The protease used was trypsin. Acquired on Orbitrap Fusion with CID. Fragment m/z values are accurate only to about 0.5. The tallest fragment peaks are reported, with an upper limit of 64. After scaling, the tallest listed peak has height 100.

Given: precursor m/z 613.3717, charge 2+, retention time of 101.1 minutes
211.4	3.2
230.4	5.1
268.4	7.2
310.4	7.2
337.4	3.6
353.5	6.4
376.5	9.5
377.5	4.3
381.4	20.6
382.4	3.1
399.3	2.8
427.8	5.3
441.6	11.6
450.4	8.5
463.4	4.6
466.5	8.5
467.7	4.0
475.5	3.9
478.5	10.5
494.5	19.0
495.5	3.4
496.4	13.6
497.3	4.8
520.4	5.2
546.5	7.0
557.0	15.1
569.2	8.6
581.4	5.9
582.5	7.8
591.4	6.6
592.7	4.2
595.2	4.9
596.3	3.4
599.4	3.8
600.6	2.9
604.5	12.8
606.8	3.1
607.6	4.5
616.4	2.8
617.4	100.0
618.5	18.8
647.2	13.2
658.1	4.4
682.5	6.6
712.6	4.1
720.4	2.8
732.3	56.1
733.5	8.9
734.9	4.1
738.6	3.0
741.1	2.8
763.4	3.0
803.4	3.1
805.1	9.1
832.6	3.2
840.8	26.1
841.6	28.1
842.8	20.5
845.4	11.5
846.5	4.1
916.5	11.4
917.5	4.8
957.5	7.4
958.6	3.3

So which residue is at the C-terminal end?
Lysine, i.e. K.

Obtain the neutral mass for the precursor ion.
Evaluating 2 × (m/z − 1.00728) gives 1224.729 Da.

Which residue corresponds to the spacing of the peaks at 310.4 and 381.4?
The spacing of 71.0 matches alanine (A), whose residue mass is 71.0.

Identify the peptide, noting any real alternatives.
LPVALDPGSK[TMT6plex] 99%

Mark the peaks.
376.5: y1 | 463.4: y2 | 520.4: y3 | 617.4: y4 | 732.3: y5 | 845.4: y6 | 916.5: y7 | 557.0: y9 2+ | 211.4: b2 | 310.4: b3 | 381.4: b4 | 494.5: b5 | 763.4: b8 | 599.4: y4-H2O | 591.4: b6-H2O | 832.6: b9-H2O | 353.5: a4 | 466.5: a5 | 604.5: precursor-H2O 2+ | 382.4: b4 isotope | 495.5: b5 isotope | 618.5: y4 isotope | 846.5: y6 isotope | 917.5: y7 isotope

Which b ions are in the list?
b2, b3, b4, b5 and b8.